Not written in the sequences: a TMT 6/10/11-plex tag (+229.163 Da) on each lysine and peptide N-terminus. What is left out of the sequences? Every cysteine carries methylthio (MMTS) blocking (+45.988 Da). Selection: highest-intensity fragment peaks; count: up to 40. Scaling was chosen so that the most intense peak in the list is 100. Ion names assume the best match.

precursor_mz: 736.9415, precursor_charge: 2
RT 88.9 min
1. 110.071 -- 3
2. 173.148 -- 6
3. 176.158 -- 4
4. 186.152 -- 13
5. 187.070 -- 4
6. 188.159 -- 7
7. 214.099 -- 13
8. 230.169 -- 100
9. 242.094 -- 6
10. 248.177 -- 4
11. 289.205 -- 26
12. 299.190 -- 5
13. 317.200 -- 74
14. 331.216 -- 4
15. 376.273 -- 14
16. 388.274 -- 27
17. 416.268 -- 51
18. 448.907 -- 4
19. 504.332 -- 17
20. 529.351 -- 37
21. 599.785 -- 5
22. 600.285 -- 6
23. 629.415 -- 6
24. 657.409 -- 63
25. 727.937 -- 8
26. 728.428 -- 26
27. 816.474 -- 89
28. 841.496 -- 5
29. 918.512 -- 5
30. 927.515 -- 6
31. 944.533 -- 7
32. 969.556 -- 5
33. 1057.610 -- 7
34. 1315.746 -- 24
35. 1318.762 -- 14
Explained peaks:
ion	m/z
y1 +K	376.273
y2 +Q	504.332
y5 +PSQ	816.474
y6 +Q	944.533
y7 +L	1057.610
b1 +S	317.200
b2 +V	416.268
b3 +L	529.351
b4 +Q	657.409
b6 +PS	841.496
b7 +Q	969.556
y6-17	927.515
a1	289.205
a2	388.274
a4	629.415
p-18^2	727.937
p-17^2	728.428
intact tag	230.169
Proposed peptide: SVLQPSQQK (near certain, 99%)
Formula: C59[13C]8H115N15[15N]2O19
Cleavages seen: 7 of 8
Order not fixed by the main ion series: P5-S6

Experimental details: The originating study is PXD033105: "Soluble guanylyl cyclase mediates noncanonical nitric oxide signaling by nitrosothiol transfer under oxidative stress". Species listed for the study: Mus musculus and Rattus norvegicus. Protein digestion was performed with trypsin. MS/MS acquired on Q Exactive HF.